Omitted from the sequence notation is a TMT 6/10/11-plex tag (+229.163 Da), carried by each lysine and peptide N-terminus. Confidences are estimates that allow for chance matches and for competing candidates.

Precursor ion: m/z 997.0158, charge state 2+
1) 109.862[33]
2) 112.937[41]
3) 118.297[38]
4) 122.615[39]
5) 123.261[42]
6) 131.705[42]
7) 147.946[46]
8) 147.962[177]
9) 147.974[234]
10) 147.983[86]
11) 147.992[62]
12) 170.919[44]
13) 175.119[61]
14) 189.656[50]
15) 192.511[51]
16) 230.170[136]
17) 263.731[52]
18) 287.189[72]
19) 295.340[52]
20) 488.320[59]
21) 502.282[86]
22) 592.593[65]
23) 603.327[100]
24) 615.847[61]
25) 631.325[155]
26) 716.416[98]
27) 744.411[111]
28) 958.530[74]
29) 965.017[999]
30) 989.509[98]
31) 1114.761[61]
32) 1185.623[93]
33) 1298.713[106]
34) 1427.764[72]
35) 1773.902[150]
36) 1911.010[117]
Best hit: GSQELGM(+15.99)SNVQELSLR
Confidence: strong
Molecular formula: C79[13C]4H142N23[15N]O30S
Bond coverage: 7 of 15
Protein match: ADP ribosylation factor guanine nucleotide exchange factor 1 (ARFGEF1, A0A8C0N3I1)
Taxon: Canis lupus
Residues the ladder does not order: S2-Q3, G6-S8, N9-E12, L13-L15
Peak labels: 175.119 y1, 488.320 y4, 958.530 y8, 287.189 b1, 502.282 b3, 631.325 b4, 744.411 b5, 1185.623 y11-CH4SO, 1298.713 y12-CH4SO, 603.327 a4, 716.416 a5, 965.017 precursor-CH4SO++, 230.170 tag ion

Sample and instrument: Species: Canis lupus familiaris. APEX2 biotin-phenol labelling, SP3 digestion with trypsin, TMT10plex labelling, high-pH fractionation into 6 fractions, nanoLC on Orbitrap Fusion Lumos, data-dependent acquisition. Enzymatic digestion was performed using trypsin. Data acquired on Orbitrap Fusion Lumos.